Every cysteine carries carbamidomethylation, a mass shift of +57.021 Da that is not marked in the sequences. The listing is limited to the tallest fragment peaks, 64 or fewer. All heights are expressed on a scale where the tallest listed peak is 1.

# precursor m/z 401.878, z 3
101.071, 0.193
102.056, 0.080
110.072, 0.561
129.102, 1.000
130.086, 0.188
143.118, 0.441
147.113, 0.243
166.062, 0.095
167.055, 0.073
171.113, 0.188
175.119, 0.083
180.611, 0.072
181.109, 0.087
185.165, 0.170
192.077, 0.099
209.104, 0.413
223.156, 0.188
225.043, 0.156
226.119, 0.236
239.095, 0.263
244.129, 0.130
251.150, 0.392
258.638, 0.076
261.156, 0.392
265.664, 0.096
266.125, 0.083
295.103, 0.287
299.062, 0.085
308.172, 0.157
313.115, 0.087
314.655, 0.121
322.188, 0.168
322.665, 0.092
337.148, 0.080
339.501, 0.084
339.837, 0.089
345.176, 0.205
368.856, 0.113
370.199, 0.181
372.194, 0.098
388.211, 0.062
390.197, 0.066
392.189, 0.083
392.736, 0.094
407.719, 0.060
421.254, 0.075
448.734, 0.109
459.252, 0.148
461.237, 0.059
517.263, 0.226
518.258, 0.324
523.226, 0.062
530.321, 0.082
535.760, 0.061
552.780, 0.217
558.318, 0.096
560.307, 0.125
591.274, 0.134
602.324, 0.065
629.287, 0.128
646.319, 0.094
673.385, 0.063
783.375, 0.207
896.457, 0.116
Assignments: 101.07 [Q immonium] | 102.06 [E immonium] | 110.07 [H immonium] | 129.10 [y1-H2O] | 130.09 [y1-NH3] | 143.12 [a2] | 147.11 [y1] | 171.11 [b2] | 181.11 [int AH-CO] | 209.10 [int AH] | 223.16 [int HL-CO] | 244.13 [y2-NH3] | 251.15 [int HL] | 261.16 [y2] | 266.13 [int HQ] | 308.17 [b3] | 314.66 [y6-H2O^2] | 322.19 [int AHL] | 345.18 [y9^3] | 368.86 [y10^3] | 388.21 [int HLH] | 390.20 [y3] | 392.19 [y7^2] | 407.72 [b8^2] | 421.25 [b4] | 448.73 [y8^2] | 461.24 [y4] | 517.26 [y9^2] | 518.26 [y5] | 530.32 [a5] | 552.78 [y10^2] | 558.32 [b5] | 629.29 [y6-NH3] | 646.32 [y6] | 783.38 [y7] | 896.46 [y8]
Best hit: VAHLHQGAENK, probability 0.99
Formula: C51H82N18O16 | Monoisotopic mass: 1202.6156 Da | Cleavages seen: 10 of 10 | Source protein: 3-deoxy-D-manno-octulosonate 8-phosphate phosphatase KdsC (BTH_I0490, Q2T1A2) | Residues: 81-91 | Species: Burkholderia thailandensis | Neutral mass: 1202.612 Da | Stretches of unproven order: none

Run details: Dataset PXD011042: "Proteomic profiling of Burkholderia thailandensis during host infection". Species in the dataset: Homo sapiens and Burkholderia thailandensis. Recorded for this sample: extract: total lysate (input); fraction: gel band 9. Proteolysis: trypsin. Which instrument? Q Exactive.